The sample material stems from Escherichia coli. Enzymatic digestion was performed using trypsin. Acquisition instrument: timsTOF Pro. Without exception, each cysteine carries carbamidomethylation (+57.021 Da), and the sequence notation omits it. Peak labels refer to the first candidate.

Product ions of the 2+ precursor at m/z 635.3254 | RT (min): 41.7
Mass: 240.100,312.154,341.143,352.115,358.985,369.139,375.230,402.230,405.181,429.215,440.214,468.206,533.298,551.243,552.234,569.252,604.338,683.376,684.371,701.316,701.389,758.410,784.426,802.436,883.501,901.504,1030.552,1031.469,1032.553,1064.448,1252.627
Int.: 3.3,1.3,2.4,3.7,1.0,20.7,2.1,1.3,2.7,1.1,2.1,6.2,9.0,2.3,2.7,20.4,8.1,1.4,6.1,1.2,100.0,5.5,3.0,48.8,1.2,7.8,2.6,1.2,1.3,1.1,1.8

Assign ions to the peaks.
m/z 375.230: y3 +SIR
m/z 533.298: y5 +GT
m/z 604.338: y6 +A
m/z 701.389: y7 +P
m/z 802.436: y8 +T
m/z 901.504: y9 +V
m/z 1030.552: y10 +E
m/z 240.100: b2 +(-17.03)-QQ
m/z 369.139: b3 +E
m/z 468.206: b4 +V
m/z 569.252: b5 +T
m/z 683.376: y7-H2O
m/z 784.426: y8-H2O
m/z 883.501: y9-H2O
m/z 352.115: b3-NH3
m/z 551.243: b5-H2O
m/z 341.143: a3
m/z 440.214: a4

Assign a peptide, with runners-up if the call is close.
1. (-17.03)-QQEVTPAGTSIR [secure, 99%]

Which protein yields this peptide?
Uncharacterized protein YhhM (yhhM, P37615), residues 60 to 71.

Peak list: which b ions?
b2, b3, b4 and b5.